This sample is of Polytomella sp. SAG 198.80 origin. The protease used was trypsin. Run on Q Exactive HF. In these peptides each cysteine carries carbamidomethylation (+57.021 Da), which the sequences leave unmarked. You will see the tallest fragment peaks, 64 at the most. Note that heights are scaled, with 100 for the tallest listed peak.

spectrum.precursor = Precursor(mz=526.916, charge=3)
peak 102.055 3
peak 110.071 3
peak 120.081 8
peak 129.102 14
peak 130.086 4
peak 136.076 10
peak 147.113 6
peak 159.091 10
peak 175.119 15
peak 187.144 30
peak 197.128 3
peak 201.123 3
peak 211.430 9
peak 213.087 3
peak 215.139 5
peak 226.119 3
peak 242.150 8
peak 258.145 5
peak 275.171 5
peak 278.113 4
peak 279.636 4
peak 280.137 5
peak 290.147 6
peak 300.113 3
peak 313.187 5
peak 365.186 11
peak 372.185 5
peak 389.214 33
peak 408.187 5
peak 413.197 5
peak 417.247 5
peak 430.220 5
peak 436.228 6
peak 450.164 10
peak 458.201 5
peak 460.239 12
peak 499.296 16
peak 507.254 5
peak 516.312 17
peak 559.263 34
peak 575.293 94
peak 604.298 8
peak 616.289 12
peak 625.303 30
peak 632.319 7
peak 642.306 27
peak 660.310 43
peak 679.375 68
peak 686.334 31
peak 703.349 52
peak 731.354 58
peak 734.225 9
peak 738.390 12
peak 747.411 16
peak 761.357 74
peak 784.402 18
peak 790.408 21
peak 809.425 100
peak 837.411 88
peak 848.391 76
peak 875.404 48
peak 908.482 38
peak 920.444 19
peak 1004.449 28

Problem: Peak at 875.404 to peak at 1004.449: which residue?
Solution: Observed difference: 129.045. Matching residue: glutamate (E). Residue mass: 129.043.

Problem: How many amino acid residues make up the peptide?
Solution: Residues: 13.

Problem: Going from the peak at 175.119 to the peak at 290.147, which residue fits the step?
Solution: A difference of 115.028 is observed; it matches aspartate (D), residue mass 115.027.

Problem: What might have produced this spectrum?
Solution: CRLETASGEWVDR (confidence 0.99)

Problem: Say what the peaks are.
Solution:
175.119: y1 +R
290.147: y2 +D
389.214: y3 +V
575.293: y4 +W
761.357: y6 +GE
848.391: y7 +S
430.220: b3 +CRL
559.263: b4 +E
280.137: b4^2
660.310: b5 +T
731.354: b6 +A
875.404: b8 +SG
1004.449: b9 +E
372.185: y3-17
279.636: y4-17^2
686.334: y5-18
300.113: b2-17
413.197: b3-17
642.306: b5-18
632.319: a5
102.055: imm E
159.091: imm W